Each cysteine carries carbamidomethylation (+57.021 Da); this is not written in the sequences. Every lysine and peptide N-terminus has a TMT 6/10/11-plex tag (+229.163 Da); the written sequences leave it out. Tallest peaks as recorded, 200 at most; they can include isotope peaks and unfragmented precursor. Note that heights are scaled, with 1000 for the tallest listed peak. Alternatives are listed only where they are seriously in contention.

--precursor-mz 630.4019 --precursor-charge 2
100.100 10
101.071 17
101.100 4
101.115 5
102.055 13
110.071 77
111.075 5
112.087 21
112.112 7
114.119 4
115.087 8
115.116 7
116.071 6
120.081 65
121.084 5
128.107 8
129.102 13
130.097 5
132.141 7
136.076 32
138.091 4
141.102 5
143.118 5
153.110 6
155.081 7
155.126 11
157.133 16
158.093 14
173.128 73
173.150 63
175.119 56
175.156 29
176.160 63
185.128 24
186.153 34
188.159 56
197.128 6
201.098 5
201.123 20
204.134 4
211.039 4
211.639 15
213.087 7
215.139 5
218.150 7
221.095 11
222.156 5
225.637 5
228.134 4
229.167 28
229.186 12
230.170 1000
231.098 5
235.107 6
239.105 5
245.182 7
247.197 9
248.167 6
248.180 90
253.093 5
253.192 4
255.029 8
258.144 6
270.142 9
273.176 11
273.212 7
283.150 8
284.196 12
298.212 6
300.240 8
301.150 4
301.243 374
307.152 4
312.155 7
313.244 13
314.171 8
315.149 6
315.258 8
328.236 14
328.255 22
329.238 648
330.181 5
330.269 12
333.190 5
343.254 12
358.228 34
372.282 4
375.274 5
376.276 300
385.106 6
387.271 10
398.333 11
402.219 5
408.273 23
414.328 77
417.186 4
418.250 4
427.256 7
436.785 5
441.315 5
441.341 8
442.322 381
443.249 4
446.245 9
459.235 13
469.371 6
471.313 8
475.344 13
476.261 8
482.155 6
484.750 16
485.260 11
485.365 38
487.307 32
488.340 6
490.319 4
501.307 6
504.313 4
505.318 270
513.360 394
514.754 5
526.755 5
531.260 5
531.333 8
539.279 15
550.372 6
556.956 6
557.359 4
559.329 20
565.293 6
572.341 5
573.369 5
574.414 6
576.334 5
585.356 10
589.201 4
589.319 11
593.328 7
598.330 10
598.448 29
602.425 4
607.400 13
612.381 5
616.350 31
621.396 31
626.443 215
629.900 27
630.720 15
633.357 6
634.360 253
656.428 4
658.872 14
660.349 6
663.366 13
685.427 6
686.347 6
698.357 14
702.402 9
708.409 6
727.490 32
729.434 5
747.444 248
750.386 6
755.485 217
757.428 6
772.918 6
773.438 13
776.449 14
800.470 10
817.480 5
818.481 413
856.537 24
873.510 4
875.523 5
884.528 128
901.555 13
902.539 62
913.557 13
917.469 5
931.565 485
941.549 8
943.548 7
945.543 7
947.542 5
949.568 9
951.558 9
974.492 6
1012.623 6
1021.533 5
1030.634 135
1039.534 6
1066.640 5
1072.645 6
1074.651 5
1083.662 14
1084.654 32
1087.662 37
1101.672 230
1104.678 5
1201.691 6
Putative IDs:
* VIALEEK (99%)
Modified residues: only the fixed ones; Precursor mass error: -0.8 ppm; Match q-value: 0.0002; Organism: Staphylococcus aureus
Explained peaks:
376.276 → y1
505.318 → y2
634.360 → y3
747.444 → y4
818.481 → y5
931.565 → y6
329.238 → b1
442.322 → b2
513.360 → b3
626.443 → b4
755.485 → b5
884.528 → b6
487.307 → y2-H2O
616.350 → y3-H2O
729.434 → y4-H2O
800.470 → y5-H2O
913.557 → y6-H2O
301.243 → a1
414.328 → a2
485.365 → a3
598.448 → a4
727.490 → a5
856.537 → a6
621.396 → parent-H2O(2+)
157.133 → internal IA-CO
185.128 → internal IA
298.212 → internal IAL
314.171 → internal ALE
427.256 → internal IALE
102.055 → immonium E
230.170 → intact tag

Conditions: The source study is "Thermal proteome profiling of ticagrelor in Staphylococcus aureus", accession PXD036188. Origin (species): Staphylococcus aureus. Conditions of this sample: tmt mix: ticagrelor doses and temperatures (2D thermal proteome profiling). Proteolysis was carried out with trypsin. Instrument = Q Exactive.